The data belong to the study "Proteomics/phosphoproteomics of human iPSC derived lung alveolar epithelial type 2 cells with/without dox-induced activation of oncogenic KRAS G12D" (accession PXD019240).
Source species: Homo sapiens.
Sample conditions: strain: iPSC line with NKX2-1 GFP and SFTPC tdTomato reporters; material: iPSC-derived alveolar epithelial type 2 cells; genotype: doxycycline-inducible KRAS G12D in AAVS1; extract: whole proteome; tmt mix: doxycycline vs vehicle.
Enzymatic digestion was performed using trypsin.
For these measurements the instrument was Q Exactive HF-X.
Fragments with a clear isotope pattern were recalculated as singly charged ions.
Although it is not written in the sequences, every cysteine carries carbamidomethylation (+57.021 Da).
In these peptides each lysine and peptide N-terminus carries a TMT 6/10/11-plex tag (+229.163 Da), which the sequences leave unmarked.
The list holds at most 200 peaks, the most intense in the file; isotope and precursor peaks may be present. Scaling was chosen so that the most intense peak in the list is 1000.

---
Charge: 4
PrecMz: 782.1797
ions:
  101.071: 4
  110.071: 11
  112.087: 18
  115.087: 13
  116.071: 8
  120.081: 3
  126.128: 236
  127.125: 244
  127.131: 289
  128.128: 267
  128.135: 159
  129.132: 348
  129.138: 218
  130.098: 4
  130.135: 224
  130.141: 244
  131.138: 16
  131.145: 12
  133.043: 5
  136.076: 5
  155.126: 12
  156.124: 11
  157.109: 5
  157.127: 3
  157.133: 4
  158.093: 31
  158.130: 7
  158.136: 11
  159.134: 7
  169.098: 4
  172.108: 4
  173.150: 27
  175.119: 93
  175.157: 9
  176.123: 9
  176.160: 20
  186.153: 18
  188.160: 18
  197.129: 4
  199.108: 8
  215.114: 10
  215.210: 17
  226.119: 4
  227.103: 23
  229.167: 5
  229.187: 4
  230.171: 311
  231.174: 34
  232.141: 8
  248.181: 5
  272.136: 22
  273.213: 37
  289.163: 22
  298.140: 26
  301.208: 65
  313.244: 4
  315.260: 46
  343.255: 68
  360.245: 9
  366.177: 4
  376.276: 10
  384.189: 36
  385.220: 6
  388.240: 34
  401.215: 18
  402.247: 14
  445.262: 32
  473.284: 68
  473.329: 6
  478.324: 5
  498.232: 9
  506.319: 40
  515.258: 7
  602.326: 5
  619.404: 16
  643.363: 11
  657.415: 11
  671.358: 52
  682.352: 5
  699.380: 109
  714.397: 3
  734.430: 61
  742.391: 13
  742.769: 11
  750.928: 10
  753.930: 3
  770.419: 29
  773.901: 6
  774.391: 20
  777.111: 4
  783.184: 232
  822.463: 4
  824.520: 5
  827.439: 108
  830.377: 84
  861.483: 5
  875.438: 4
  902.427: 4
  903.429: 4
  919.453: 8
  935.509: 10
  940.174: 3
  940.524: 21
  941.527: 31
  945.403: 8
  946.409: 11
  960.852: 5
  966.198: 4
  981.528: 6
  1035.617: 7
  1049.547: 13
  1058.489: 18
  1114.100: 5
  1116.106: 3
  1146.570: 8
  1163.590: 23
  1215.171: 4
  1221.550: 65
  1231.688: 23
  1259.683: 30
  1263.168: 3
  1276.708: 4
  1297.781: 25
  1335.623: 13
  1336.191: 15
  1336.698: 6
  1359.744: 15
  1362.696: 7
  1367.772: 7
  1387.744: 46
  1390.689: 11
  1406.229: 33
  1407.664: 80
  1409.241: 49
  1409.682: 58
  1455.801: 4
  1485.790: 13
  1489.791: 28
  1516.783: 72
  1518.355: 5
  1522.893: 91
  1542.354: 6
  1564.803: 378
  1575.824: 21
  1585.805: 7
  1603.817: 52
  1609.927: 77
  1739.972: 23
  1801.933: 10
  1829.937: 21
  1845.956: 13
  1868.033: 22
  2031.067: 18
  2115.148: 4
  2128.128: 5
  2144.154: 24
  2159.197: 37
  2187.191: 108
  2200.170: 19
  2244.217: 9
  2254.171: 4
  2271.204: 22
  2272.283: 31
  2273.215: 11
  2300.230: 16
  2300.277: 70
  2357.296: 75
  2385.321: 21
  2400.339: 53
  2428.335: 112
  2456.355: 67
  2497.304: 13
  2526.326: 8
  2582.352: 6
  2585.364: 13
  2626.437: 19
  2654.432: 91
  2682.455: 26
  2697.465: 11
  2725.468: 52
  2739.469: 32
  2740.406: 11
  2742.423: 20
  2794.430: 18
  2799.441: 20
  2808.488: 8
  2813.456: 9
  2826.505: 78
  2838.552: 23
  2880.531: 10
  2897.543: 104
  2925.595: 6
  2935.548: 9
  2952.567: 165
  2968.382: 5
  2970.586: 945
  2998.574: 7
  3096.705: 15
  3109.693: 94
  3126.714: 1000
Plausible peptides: {"ASGPEACKQESPQKLGAPEALGGR": "very high"}
Modifications: only the fixed ones
Chemical formula: C125[13C]12H228N35[15N]3O42S
Calculated monoisotopic mass: 3124.6908 Da
Protein match: Protein Daple (CCDC88C, Q9P219)
Residues: 1815-1838
Observed mass: 3124.690 Da
Order taken from the database: P4-E5, P12-Q13
Ions assigned: 175.12: y1, 232.14: y2, 289.16: y3, 402.25: y4, 473.28: y5, 602.33: y6, 699.38: y7, 770.42: y8, 827.44: y9, 940.52: y10, 1297.78: y11, 1522.89: y13, 1609.93: y14, 301.21: b1, 388.24: b2, 445.26: b3, 671.36: b5, 742.39: b6, 902.43: b7, 1259.68: b8, 1387.74: b9, 1516.78: b10, 1603.82: b11, 157.11: y1-H2O, 158.09: y1-NH3, 215.11: y2-NH3, 272.14: y3-NH3, 385.22: y4-NH3, 682.35: y7-NH3, 861.48: y15-NH3(2+), 2808.49: y23-NH3, 1585.81: b11-H2O, 273.21: a1, 360.25: a2, 643.36: a5, 714.40: a6, 1231.69: a8, 1359.74: a9, 1575.82: a11, 101.07: Q immonium, 112.09: R-NH3 immonium, 133.04: C(cam) immonium, 230.17: cleaved tag, 126.13: reporter ion, 127.13: reporter ion, 127.13: reporter ion, 128.13: reporter ion, 128.14: reporter ion, 129.13: reporter ion, 129.14: reporter ion, 130.14: reporter ion, 130.14: reporter ion, 131.14: reporter ion, 131.15: reporter ion, 176.12: y1+i, 231.17: cleaved tag+i, 903.43: b7+i